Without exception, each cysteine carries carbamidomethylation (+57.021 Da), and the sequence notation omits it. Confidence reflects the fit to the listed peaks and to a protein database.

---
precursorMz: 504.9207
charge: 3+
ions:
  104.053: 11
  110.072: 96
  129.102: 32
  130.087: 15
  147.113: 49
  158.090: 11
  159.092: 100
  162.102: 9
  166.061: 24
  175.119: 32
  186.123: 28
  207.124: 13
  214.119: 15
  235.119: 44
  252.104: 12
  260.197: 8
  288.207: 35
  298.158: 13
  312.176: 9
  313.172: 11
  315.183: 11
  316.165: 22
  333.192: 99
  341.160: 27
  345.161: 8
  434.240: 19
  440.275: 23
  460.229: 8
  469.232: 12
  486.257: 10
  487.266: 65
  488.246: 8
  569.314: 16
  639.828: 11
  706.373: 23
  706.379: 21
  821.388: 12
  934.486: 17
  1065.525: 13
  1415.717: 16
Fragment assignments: 147.113 is y1 +K, 440.275 is y3 +HR, 569.314 is y4 +E, 706.373 is y5 +H, 934.486 is y7 +ID, 1065.525 is y8 +M, 639.828 is y10++ +NV, 235.119 is b2 +PH, 129.102 is y1-H2O, 130.087 is y1-NH3, 207.124 is a2, 345.161 is int(NVM), 104.053 is imm(M), 110.072 is imm(H)
Possible sequences:
* PHNVMIDHEHRK	very strong
Mods: none
Elemental formula: C64H101N23O18S
Monoisotopic mass: 1511.7416 Da
Error: -0.9 ppm
Matched intensity: 37%
Measured neutral mass: 1511.740 Da

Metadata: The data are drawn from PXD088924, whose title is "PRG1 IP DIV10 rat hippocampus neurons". Organism: Rattus norvegicus. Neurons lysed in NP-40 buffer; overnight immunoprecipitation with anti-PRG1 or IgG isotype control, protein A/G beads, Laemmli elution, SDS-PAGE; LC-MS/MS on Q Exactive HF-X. Proteins were digested with trypsin. Acquisition instrument: Q Exactive HF-X. Fragment m/z values are singly charged equivalents where a charge could be assigned, and as recorded otherwise.